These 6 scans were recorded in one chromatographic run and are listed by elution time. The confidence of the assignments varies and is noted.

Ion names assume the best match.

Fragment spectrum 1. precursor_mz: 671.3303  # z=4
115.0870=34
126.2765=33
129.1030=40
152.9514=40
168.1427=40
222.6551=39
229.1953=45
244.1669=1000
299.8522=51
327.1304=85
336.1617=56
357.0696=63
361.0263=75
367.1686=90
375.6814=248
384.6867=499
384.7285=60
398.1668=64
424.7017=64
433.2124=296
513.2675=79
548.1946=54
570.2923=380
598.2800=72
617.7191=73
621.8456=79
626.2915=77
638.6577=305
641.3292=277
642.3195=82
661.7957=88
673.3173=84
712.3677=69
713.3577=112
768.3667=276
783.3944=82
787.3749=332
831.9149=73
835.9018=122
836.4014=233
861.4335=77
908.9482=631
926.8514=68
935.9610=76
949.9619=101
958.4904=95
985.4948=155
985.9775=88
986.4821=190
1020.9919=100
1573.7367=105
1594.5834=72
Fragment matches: 244.1669 [y2+ +PK]; 513.2675 [y5+ +PGD]; 570.2923 [y6+ +G]; 641.3292 [y7+ +A]; 712.3677 [y8+ +A]; 783.3944 [y9+ +A]; 831.9149 [y17++]; 908.9482 [y19++ +PG]; 638.6577 [y20+++ +P]; 336.1617 [b5++]; 768.3667 [b6+ +P]; 384.6867 [b6++]; 433.2124 [b7++ +P]; 949.9619 [b17++]; 985.4948 [b18++ +A]; 1020.9919 [b19++ +A]; 129.1030 [y1-H2O+]; 375.6814 [b6-H2O++]; 424.7017 [b7-NH3++]; 327.1304 [int. GPGD]
First choice: QRQEEPPPGPQRPDQSAAAAGPGDPK isolated at M+1
Match confidence: fairly confident
Theoretical neutral mass: 2680.2954 Da | Explained intensity: 63% | Protein: Telomerase RNA component interacting RNase (TRIR, Q9BQ61) | Residues whose order the peaks leave open: Q1-E5, P8-G9, P10-A17, P22-D24, P25-K26

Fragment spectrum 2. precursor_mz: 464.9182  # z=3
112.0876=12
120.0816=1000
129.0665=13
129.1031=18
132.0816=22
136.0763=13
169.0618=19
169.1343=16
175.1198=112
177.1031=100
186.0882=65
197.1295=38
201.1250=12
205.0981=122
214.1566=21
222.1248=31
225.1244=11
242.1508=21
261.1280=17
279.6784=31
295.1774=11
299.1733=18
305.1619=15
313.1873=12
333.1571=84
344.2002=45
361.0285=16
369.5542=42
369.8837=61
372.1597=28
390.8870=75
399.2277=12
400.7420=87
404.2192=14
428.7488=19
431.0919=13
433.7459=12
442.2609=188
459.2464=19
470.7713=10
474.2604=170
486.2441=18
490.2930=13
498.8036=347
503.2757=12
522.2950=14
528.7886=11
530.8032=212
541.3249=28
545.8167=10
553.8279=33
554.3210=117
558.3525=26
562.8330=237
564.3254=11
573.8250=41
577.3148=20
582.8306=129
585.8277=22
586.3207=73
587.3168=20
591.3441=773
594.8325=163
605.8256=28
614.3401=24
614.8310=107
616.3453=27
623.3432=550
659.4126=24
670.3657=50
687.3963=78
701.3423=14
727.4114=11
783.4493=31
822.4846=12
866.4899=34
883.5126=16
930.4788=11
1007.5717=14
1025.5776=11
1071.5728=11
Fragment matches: 175.1198 [y1+ +R]; 558.3525 [y4+ +NLR]; 279.6784 [y4++]; 687.3963 [y5+ +E]; 344.2002 [y5++]; 400.7420 [y6++ +I]; 474.2604 [y7++ +M(ox)]; 530.8032 [y8++ +I]; 594.8325 [y9++ +Q]; 623.3432 [y10++ +G]; 205.0981 [b2+ +FG]; 333.1571 [b3+ +Q]; 541.3249 [y4-NH3+]; 670.3657 [y5-NH3+]; 783.4493 [y6-NH3+]; 883.5126 [y7-CH4SO+]; 930.4788 [y7-NH3+]; 442.2609 [y7-CH4SO++]; 498.8036 [y8-CH4SO++]; 522.2950 [y8-NH3++]; 562.8330 [y9-CH4SO++]; 585.8277 [y9-H2O++]; 586.3207 [y9-NH3++]; 591.3441 [y10-CH4SO++]; 614.3401 [y10-H2O++]; 614.8310 [y10-NH3++]; 177.1031 [a2+]; 305.1619 [a3+]; 459.2464 [p-NH3+++]; 186.0882 [int. GQ]; 214.1566 [int. QI-CO]; 242.1508 [int. QI]; 261.1280 [int. IM(ox)]; 299.1733 [int. GQI]; 112.0876 [imm(R-NH3)]; 120.0816 [imm(F)]
First choice: FGQIM(ox)IENLRR
Match confidence: confident
Theoretical neutral mass: 1391.7344 Da | Explained intensity: 81% | Protein: Leucine carboxyl methyltransferase 1 (LCMT1, Q9UIC8) | Residues whose order the peaks leave open: N8-R10

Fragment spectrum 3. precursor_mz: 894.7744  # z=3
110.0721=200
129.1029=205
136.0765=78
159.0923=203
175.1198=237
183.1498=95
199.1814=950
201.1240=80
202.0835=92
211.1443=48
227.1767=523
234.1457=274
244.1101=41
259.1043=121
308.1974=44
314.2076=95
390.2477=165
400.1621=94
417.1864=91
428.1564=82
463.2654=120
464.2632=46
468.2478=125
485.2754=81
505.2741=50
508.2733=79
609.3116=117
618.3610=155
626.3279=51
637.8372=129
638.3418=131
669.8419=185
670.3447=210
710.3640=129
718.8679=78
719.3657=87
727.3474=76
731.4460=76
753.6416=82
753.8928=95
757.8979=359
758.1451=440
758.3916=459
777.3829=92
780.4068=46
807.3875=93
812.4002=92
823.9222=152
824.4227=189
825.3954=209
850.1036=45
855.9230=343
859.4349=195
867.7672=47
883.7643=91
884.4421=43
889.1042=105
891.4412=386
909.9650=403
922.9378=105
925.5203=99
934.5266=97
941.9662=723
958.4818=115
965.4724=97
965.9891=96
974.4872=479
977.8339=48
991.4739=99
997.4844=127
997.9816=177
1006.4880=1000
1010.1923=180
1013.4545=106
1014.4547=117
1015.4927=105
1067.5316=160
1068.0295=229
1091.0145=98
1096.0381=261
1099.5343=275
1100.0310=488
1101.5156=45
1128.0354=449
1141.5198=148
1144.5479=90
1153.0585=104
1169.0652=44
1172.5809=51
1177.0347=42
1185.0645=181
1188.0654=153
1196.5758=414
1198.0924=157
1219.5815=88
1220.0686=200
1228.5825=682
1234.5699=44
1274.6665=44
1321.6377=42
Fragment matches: 175.1198 [y1+ +R]; 669.8419 [y10++]; 727.3474 [y11++ +D]; 812.4002 [y13++ +AV]; 855.9230 [y14++ +S]; 891.4412 [y15++ +A]; 941.9662 [y16++ +T]; 1006.4880 [y17++ +E]; 1099.5343 [y18++ +W]; 1128.0354 [y19++ +G]; 1185.0645 [y20++ +N]; 1228.5825 [y21++ +S]; 227.1767 [b2+ +LL]; 314.2076 [b3+ +S]; 485.2754 [b5+ +NG]; 1274.6665 [y10-CH4SO+]; 1321.6377 [y10-NH3+]; 637.8372 [y10-CH4SO++]; 780.4068 [y13-CH4SO++]; 823.9222 [y14-CH4SO++]; 909.9650 [y16-CH4SO++]; 974.4872 [y17-CH4SO++]; 997.4844 [y17-H2O++]; 997.9816 [y17-NH3++]; 1067.5316 [y18-CH4SO++]; 1091.0145 [y18-NH3++]; 1096.0381 [y19-CH4SO++]; 1153.0585 [y20-CH4SO++]; 1196.5758 [y21-CH4SO++]; 1219.5815 [y21-H2O++]; 1220.0686 [y21-NH3++]; 468.2478 [b5-NH3+]; 199.1814 [a2+]; 889.1042 [p-NH3+++]; 183.1498 [int. LP-CO]; 201.1240 [int. LS]; 202.0835 [int. SN]; 211.1443 [int. LP]; 244.1101 [int. GW]; 259.1043 [int. SNG]; 136.0765 [imm(Y)]; 159.0923 [imm(W)]; 638.3418 [y10-CH4SO++ M+1]; 670.3447 [y10++ M+1]; 824.4227 [y14-CH4SO++ M+1]; 1068.0295 [y18-CH4SO++ M+1]; 1100.0310 [y18++ M+1]
First choice: LLSNGWETASAVDMM(ox)ELYNRLPR
Match confidence: tentative
Runners-up: LLSNGWETASAVDM(ox)MELYNRLPR, tentative
Protein: Leucine carboxyl methyltransferase 1 (LCMT1, Q9UIC8)

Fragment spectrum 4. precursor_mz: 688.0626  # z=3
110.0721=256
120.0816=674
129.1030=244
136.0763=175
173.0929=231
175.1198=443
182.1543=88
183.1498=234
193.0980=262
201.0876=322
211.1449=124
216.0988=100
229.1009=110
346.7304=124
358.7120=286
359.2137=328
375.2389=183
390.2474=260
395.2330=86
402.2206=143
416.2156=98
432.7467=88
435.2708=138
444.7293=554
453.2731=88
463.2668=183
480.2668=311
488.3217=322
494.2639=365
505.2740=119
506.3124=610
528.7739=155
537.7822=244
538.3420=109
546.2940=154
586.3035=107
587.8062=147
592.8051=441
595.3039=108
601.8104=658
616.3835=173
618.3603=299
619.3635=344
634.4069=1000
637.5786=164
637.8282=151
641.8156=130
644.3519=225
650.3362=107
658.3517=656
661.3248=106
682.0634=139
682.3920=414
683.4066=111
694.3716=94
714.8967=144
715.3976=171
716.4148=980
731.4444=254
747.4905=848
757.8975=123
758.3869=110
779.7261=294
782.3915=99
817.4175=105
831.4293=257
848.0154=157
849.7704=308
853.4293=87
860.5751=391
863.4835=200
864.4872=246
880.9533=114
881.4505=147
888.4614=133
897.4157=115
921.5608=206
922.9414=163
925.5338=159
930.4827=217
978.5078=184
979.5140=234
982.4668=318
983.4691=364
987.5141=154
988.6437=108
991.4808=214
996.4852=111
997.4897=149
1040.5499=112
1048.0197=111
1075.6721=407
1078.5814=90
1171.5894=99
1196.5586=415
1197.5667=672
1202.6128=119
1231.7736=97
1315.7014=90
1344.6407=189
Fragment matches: 175.1198 [y1+ +R]; 435.2708 [y3+ +FL]; 506.3124 [y4+ +A]; 634.4069 [y5+ +K]; 747.4905 [y6+ +I]; 860.5751 [y7+ +L]; 988.6437 [y8+ +Q]; 1075.6721 [y9+ +S]; 538.3420 [y9++]; 1231.7736 [y11+ +GV]; 616.3835 [y11++]; 848.0154 [y15++]; 921.5608 [y16++ +F]; 595.3039 [b5+]; 694.3716 [b6+ +V]; 831.4293 [b7+ +H]; 416.2156 [b7++]; 888.4614 [b8+ +G]; 444.7293 [b8++]; 987.5141 [b9+ +V]; 494.2639 [b9++]; 537.7822 [b10++ +S]; 1202.6128 [b11+ +Q]; 601.8104 [b11++]; 1315.7014 [b12+ +L]; 658.3517 [b12++]; 714.8967 [b13++ +I]; 528.7739 [b10-H2O++]; 592.8051 [b11-H2O++]; 193.0980 [a2+]; 682.0634 [p-H2O+++]; 682.3920 [p-NH3+++]; 216.0988 [int. SQ]; 110.0721 [imm(H)]; 120.0816 [imm(F)]; 136.0763 [imm(Y)]; 715.3976 [b13++ M+1]
First choice: GYFARVHGVSQLIKAFLR
Match confidence: confident
Theoretical neutral mass: 2061.1636 Da | Explained intensity: 46% | Protein: Leucine carboxyl methyltransferase 1 (LCMT1, Q9UIC8) | Residues whose order the peaks leave open: G1-Y2, A4-R5, F16-L17

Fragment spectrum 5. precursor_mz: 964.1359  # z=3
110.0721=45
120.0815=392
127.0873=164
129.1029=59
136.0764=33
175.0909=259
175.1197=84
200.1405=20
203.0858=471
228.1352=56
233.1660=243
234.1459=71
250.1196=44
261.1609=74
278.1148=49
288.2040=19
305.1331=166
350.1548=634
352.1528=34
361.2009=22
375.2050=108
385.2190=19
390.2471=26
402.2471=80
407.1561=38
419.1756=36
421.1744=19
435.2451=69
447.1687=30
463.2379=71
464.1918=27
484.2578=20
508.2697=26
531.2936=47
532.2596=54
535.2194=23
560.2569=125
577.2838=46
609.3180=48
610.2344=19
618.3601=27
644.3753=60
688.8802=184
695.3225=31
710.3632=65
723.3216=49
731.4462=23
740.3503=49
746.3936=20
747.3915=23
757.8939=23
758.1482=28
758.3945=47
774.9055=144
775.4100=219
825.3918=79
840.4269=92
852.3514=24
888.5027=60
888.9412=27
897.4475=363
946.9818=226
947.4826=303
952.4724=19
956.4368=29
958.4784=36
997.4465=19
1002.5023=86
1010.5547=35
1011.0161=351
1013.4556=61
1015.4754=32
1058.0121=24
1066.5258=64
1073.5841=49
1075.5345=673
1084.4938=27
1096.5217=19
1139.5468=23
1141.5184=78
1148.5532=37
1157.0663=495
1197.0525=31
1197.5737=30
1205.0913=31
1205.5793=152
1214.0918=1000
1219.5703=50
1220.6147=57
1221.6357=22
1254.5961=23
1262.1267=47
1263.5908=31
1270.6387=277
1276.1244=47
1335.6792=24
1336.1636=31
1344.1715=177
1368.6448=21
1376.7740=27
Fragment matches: 175.1197 [y1+ +R]; 288.2040 [y2+ +L]; 402.2471 [y3+ +N]; 531.2936 [y4+ +E]; 644.3753 [y5+ +I]; 775.4100 [y6+ +M]; 888.5027 [y7+ +I]; 1073.5841 [y9+ +GQ]; 688.8802 [y11++ +RF]; 746.3936 [y12++ +D]; 774.9055 [y13++ +G]; 840.4269 [y14++ +M]; 897.4475 [y15++ +N]; 946.9818 [y16++ +V]; 1011.0161 [y17++ +Q]; 1075.5345 [y18++ +E]; 1157.0663 [y19++ +Y]; 1214.0918 [y20++ +N]; 1270.6387 [y21++ +I]; 1344.1715 [y22++ +F]; 203.0858 [b2+ +AM]; 350.1548 [b3+ +F]; 463.2379 [b4+ +I]; 577.2838 [b5+ +N]; 740.3503 [b6+ +Y]; 997.4465 [b8+ +EQ]; 1096.5217 [b9+ +V]; 1058.0121 [b18++]; 385.2190 [y3-NH3+]; 758.3945 [y6-NH3+]; 888.9412 [y15-NH3++]; 1002.5023 [y17-NH3++]; 1066.5258 [y18-H2O++]; 1148.5532 [y19-NH3++]; 1205.0913 [y20-H2O++]; 1205.5793 [y20-NH3++]; 1262.1267 [y21-NH3++]; 560.2569 [b5-NH3+]; 723.3216 [b6-NH3+]; 175.0909 [a2+]; 435.2451 [a4+]; 200.1405 [int. IN-CO]; 228.1352 [int. IN]; 233.1660 [int. FI-CO]; 250.1196 [int. NY-CO]; 261.1609 [int. FI]; 278.1148 [int. NY]; 361.2009 [int. RFG]; 375.2050 [int. FIN]; 407.1561 [int. NYE]; 421.1744 [int. YEQ]; 535.2194 [int. NYEQ]; 120.0815 [imm(F)]; 136.0764 [imm(Y)]; 947.4826 [y16++ M+1]
First choice: AMFINYEQVNMGDRFGQIMIENLR isolated at M+1
Match confidence: fairly confident
Theoretical neutral mass: 2888.3772 Da | Explained intensity: 82% | Protein: Leucine carboxyl methyltransferase 1 (LCMT1, Q9UIC8) | Residues whose order the peaks leave open: A1-M2, R14-F15, G16-Q17

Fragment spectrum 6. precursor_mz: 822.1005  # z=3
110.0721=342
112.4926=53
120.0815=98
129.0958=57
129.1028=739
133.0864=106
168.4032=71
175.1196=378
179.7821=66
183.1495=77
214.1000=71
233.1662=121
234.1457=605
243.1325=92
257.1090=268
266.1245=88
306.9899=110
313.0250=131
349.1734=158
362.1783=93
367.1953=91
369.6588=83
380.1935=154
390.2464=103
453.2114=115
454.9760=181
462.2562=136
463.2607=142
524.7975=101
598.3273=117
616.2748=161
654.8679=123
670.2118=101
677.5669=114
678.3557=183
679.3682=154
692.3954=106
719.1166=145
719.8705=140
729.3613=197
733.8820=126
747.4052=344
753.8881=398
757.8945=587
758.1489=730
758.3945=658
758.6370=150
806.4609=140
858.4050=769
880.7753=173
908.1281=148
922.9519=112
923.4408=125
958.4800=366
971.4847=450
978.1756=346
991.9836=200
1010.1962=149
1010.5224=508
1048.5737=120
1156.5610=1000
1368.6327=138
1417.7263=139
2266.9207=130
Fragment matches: 175.1196 [y1+ +R]; 453.2114 [y3+ +YD]; 616.2748 [y4+ +Y]; 729.3613 [y5+ +L]; 858.4050 [y6+ +E]; 971.4847 [y7+ +I]; 1156.5610 [y9+ +GQ]; 243.1325 [b2+ +LE]; 380.1935 [b3+ +H]; 678.3557 [b6+ +QGI]; 806.4609 [b7+ +K]; 1048.5737 [b9+ +IE]; 524.7975 [b9++]; 598.3273 [b10++ +F]; 654.8679 [b11++ +I]; 747.4052 [b13++ +GQ]; 362.1783 [b3-H2O+]; 110.0721 [imm(H)]; 120.0815 [imm(F)]
First choice: LEHQGIKIEFIGQIELYYDR
Match confidence: confident
Theoretical neutral mass: 2463.2798 Da | Explained intensity: 35% | Protein: Vacuolar protein sorting-associated protein 26B (VPS26B, Q4G0F5) | Residues whose order the peaks leave open: L1-E2, Q4-I6, I8-E9, G12-Q13, Y18-D19

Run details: Sampled organism(s): Homo sapiens. The proteins had been digested by trypsin. Fragmentation | HCD.